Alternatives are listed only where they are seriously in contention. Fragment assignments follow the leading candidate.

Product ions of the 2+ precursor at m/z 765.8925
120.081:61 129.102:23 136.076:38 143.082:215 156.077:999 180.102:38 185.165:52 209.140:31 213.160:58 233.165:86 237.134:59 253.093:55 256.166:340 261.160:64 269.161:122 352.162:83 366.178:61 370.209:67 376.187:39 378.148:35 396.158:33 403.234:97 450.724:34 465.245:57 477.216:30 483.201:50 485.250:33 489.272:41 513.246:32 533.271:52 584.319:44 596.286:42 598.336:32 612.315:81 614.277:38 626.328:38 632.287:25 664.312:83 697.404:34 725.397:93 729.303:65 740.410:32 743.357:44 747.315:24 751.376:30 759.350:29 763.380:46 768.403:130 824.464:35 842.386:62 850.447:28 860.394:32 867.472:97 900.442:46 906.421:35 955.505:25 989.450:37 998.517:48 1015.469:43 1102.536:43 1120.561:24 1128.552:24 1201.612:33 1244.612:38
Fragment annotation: y1 = 156.077 | y2 = 269.161 | y3 = 370.209 | y4 = 533.271 | y5 = 664.312 | y6 = 763.380 | y7 = 900.442 | y7 2+ = 450.724 | y8 = 1015.469 | y9 = 1128.552 | b1 = 143.082 | b2 = 256.166 | b3 = 403.234 | b6 = 768.403 | b7 = 867.472 | b8 = 998.517 | b10-H2O = 1244.612 | a6 = 740.410 | HV-CO internal = 209.140 | LF-CO internal = 233.165 | HV internal = 237.134 | DH internal = 253.093 | LF internal = 261.160 | DHV internal = 352.162 | LDH internal = 366.178 | FLD internal = 376.187 | MYT-H2O internal = 378.148 | MYT internal = 396.158 | LDHV internal = 465.245 | DHVM internal = 483.201 | LFLD internal = 489.272 | FLDH internal = 513.246 | immonium F = 120.081 | immonium Y = 136.076
Hits:
1) (+43.01)-VLFLDHVMYTIH (prob. 99%)
Precursor error: +0.2 ppm
Backbone bonds with an ion: 11 of 11
Residues whose order the peaks leave open: none

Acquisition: Organism(s): Homo sapiens. The sample: clinical group: histologically normal; time: adult; material: CD4+ T cells; extract: basic reversed-phase peptide fractionation; method: basic reversed-phase fractionation, LTQ Orbitrap Elite; fraction: 02. Fragmented using HCD.